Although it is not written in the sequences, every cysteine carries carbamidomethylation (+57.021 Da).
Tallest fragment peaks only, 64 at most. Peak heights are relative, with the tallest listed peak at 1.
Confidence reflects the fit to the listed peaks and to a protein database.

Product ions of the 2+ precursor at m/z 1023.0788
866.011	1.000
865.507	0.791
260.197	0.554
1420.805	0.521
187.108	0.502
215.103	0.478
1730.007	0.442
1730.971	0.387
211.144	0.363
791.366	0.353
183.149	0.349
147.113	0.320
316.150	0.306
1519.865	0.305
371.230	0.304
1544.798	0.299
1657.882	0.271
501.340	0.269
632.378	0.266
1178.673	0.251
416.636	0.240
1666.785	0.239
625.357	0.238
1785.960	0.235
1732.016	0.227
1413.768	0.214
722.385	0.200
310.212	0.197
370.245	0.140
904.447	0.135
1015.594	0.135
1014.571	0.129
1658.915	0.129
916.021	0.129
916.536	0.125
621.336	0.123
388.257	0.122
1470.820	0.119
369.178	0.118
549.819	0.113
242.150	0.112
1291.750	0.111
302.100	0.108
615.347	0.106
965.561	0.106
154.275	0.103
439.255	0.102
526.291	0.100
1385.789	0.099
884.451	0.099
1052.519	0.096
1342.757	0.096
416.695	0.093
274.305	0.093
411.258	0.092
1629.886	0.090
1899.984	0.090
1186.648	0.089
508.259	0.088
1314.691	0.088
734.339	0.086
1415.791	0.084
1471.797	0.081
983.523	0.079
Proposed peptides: {"DVTPLVEIYRQVMLQLK": 0.99}
Formula: C93H157N23O26S
Calculated mass: 2044.1391 Da
Precursor error: +1.9 ppm
Bonds covered: 15 of 16
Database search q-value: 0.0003
Source protein: Fat-body protein 1 (Fbp1, Q04691)
Location: 910-926
Taxon: Drosophila melanogaster
Precursor neutral mass: 2044.143 Da
Residues whose order the peaks leave open: P4-L5
Explained peaks:
147.113: y1
183.149: internal PL-CO
187.108: a2
211.144: internal PL
215.103: b2
242.150: internal LQ
260.197: y2
310.212: internal PLV
316.150: b3
370.245: y3-H2O
371.230: y3-NH3
388.257: y3
411.258: internal VTPL
439.255: internal PLVE
501.340: y4
526.291: b5
615.347: y5-NH3
625.357: b6
632.378: y5
865.507: y14 2+
866.011: y14 2+ isotope
916.021: y15 2+
965.561: y16 2+
1014.571: p-NH3 2+
1015.594: y8
1178.673: y9
1186.648: b10
1291.750: y10
1314.691: b11
1413.768: b12
1420.805: y11
1519.865: y12
1544.798: b13
1657.882: b14
1730.007: y14
1785.960: b15

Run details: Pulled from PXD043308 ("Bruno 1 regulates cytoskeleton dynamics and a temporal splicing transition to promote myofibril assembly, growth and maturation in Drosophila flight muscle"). Taxonomy: Drosophila melanogaster. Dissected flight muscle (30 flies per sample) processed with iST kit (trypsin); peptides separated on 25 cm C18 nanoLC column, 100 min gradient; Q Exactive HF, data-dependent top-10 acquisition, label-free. Sample details: material: flight muscle. Peptides were generated by digestion with trypsin. Acquisition details: instrument Q Exactive HF, fragmentation HCD.